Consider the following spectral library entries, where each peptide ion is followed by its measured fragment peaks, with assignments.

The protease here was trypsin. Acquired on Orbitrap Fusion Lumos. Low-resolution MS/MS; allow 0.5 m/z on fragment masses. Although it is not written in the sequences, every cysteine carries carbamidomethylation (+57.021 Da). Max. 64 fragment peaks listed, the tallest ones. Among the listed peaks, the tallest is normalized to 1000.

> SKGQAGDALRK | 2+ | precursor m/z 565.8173
216.13, int 105 b2
384.36, int 25 b4-NH3
401.32, int 49 b4
413.40, int 24
416.23, int 26
420.43, int 32
429.68, int 30
437.11, int 29
441.15, int 23
449.18, int 39
451.78, int 25
458.45, int 171 y9²⁺
460.78, int 26
464.01, int 24
466.51, int 30
469.12, int 36
472.29, int 74 b5
475.06, int 23
477.32, int 30
480.59, int 33
482.00, int 42
487.43, int 124 y4
492.96, int 132 b10²⁺
498.89, int 32
501.93, int 325
504.95, int 66
507.97, int 36
513.60, int 72
517.65, int 22
522.43, int 140 y10²⁺
523.61, int 54
526.92, int 23
527.99, int 35
529.69, int 59
530.91, int 114
538.59, int 62
539.45, int 33
541.42, int 34
544.51, int 72
545.12, int 86
547.81, int 154
548.95, int 51
550.77, int 27
556.62, int 139 prec-H2O²⁺
557.47, int 219
560.26, int 48
583.68, int 60
584.53, int 25
602.39, int 64 y5
626.34, int 23 b7-H2O
644.35, int 77 b7
659.42, int 266 y6
692.11, int 22
712.52, int 34 y7-H2O
720.47, int 34
730.49, int 347 y7
752.55, int 83
784.52, int 36
787.46, int 107
858.50, int 139 y8
897.65, int 27
898.53, int 77 y9-NH3
915.56, int 1000 y9
1002.60, int 35
Match probability: 0.99

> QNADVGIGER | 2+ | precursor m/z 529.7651
175.15, int 36 y1
186.09, int 14
187.17, int 18
197.15, int 16
198.13, int 22
225.15, int 32 b2-H2O
226.15, int 58 b2-NH3
243.11, int 50 b2
269.17, int 31
296.15, int 18
297.17, int 72 b3-NH3
314.18, int 24 b3
344.20, int 20
349.26, int 29
361.23, int 164 y3
366.21, int 31
384.23, int 26
394.13, int 15
395.18, int 33
411.18, int 61 b4-H2O
412.19, int 195 b4-NH3
429.21, int 22 b4
433.60, int 14
448.22, int 20
456.40, int 16
465.33, int 36
466.40, int 23
471.20, int 16
474.35, int 70 y4
483.19, int 49
486.45, int 16
488.18, int 19
493.04, int 16
494.33, int 24
501.54, int 20
503.23, int 15
505.33, int 15
510.25, int 24 b5-H2O
511.39, int 59 b5-NH3
512.45, int 165
521.00, int 1000 prec-H2O²⁺
550.25, int 25
551.19, int 15
568.23, int 52 b6-NH3
574.31, int 32
613.38, int 15
630.39, int 301 y6
658.69, int 14
673.18, int 15
680.43, int 17
709.05, int 19
728.40, int 17
744.42, int 44
745.43, int 283 y7
773.44, int 27
816.42, int 342 y8
826.73, int 17
831.57, int 19
843.53, int 21
866.40, int 18
872.53, int 55
913.54, int 26 y9-NH3
930.50, int 100 y9
941.45, int 31
Match probability: 0.99

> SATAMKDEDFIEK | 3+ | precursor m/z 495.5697
159.05, int 171 b2
175.13, int 103
258.16, int 120 y2-H2O
260.19, int 99 b3
276.23, int 123 y2
360.25, int 108
386.24, int 78
403.39, int 82
449.09, int 84
456.48, int 83
460.62, int 120
462.66, int 136
466.12, int 82
468.38, int 90
470.99, int 221
474.46, int 438
478.20, int 106
480.59, int 191
483.90, int 77
489.84, int 766 prec-H2O³⁺
503.99, int 106
512.43, int 265 y8²⁺
515.40, int 85
523.37, int 91
526.34, int 79
530.46, int 75
536.41, int 157 y4
539.01, int 113
546.30, int 121
548.40, int 71
552.94, int 104
563.66, int 85
568.10, int 86
577.99, int 456 y9²⁺
582.34, int 85
597.48, int 124
605.45, int 79 b11²⁺
613.52, int 438 y10²⁺
628.65, int 88
637.54, int 195
646.50, int 163
651.40, int 135 y5
655.53, int 80
664.05, int 1000 y11²⁺
668.71, int 162
671.31, int 90
676.43, int 75
690.53, int 196 y12-H2O²⁺
699.52, int 146 y12²⁺
720.10, int 184
729.45, int 141
731.50, int 107
775.50, int 108
780.44, int 134 y6
784.64, int 237
791.35, int 109
834.22, int 83
842.46, int 83
861.49, int 115
895.43, int 557 y7
924.46, int 111
938.42, int 132
1023.55, int 368 y8
1154.60, int 192 y9
Match probability: 0.99

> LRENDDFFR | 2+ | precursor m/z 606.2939
175.05, int 144 y1
218.17, int 108
253.22, int 108 b2-NH3
317.31, int 110
399.24, int 88 b3
416.31, int 87
440.32, int 172
469.32, int 534 y3
503.39, int 172
506.51, int 91
509.12, int 120
524.31, int 104
533.29, int 83
541.54, int 197
543.65, int 90
548.96, int 140
550.05, int 94
557.46, int 207
562.06, int 84
566.14, int 87
570.34, int 81
573.60, int 84
575.09, int 105
584.32, int 375 y4
588.39, int 188
589.37, int 315
597.94, int 425
601.29, int 94
618.24, int 151
628.40, int 313 b5
650.44, int 124
655.38, int 85
661.63, int 354
662.43, int 128
698.17, int 119
705.18, int 1000
706.00, int 242
707.48, int 512
710.72, int 90
716.56, int 79
724.21, int 104
732.70, int 88
743.42, int 901 b6
747.50, int 108
760.65, int 86
779.17, int 324
803.51, int 111
807.49, int 264
813.39, int 166 y6
818.58, int 82
831.49, int 154
835.93, int 111
836.53, int 379
864.74, int 126
879.54, int 128
888.56, int 160
890.49, int 322 b7
942.45, int 454 y7
951.57, int 204
1009.52, int 121 a8
1037.51, int 229 b8
1055.63, int 154
1066.69, int 120
1081.55, int 102 y8-NH3
Match probability: 0.99

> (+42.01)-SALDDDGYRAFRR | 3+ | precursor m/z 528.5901
157.06, int 29
175.20, int 49 y1
183.12, int 82 b2-H2O
185.12, int 20
201.15, int 22 b2
256.23, int 62
309.46, int 21
314.24, int 23
347.85, int 19
385.86, int 66
424.28, int 26
434.36, int 58
442.66, int 26
454.59, int 51
456.41, int 38
462.10, int 232 y11³⁺
463.52, int 186 y7²⁺
485.87, int 283 y12³⁺
497.14, int 22
511.12, int 47
512.78, int 31
515.11, int 47
516.91, int 83
520.94, int 190 y8²⁺
522.76, int 52
548.48, int 24
557.61, int 35
558.40, int 20
567.04, int 30
569.60, int 102 y9-H2O²⁺ or y9-NH3²⁺
570.34, int 35
578.54, int 284 y9²⁺
603.18, int 20
605.70, int 31
606.38, int 35
612.41, int 33
614.66, int 56
618.02, int 65
618.82, int 37
627.11, int 427 b11²⁺
635.98, int 1000 y10²⁺
640.97, int 50
650.91, int 166
662.53, int 37
674.65, int 37
683.62, int 277 y11-H2O²⁺
684.41, int 73
692.58, int 549 y11²⁺
697.50, int 64
706.97, int 21
710.42, int 34
718.89, int 59
719.53, int 94
728.11, int 242 y12²⁺
733.25, int 35
784.53, int 51
804.49, int 27
974.57, int 39
1054.55, int 28
1096.61, int 59
1132.65, int 67
1203.70, int 32
1209.69, int 35
1280.72, int 20
Match probability: 0.99

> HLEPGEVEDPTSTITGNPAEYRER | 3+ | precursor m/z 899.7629
175.14, int 17 y1
223.18, int 66 a2
251.20, int 109 b2
312.44, int 13
344.18, int 13
362.21, int 184 b3-H2O
380.25, int 75 b3
395.19, int 11
461.06, int 14
512.25, int 14
623.41, int 27 y4
627.33, int 47
663.42, int 16
735.41, int 12
747.33, int 17
756.50, int 12
762.48, int 12 b7
773.64, int 35 y21³⁺
797.97, int 13
813.48, int 16
816.44, int 15
819.60, int 22
824.60, int 49
837.81, int 47
846.70, int 949 y15²⁺
859.62, int 23
864.59, int 12
872.51, int 12
881.47, int 25
894.29, int 64
903.68, int 65
904.53, int 25
920.52, int 25 y7
968.71, int 49 y17²⁺
985.62, int 13
1006.53, int 66 b9
1017.86, int 40
1018.64, int 67
1069.69, int 15
1074.56, int 30 y9-NH3
1082.83, int 30 y19²⁺
1086.61, int 14
1091.61, int 20 y9
1111.30, int 71
1129.59, int 12
1137.30, int 27
1145.20, int 15
1150.83, int 67 y21-H2O²⁺
1159.81, int 1000 y21²⁺
1175.61, int 37 y10-NH3
1192.66, int 32 y10
1198.01, int 11
1202.57, int 13
1215.36, int 176 y22-H2O²⁺
1224.34, int 352 y22²⁺
1263.33, int 14
1280.61, int 111 y23²⁺
1285.73, int 15
1389.75, int 15
1398.71, int 12
1517.84, int 15
1674.88, int 29 y15-NH3
1691.90, int 52 y15
1788.93, int 12
Match probability: 0.99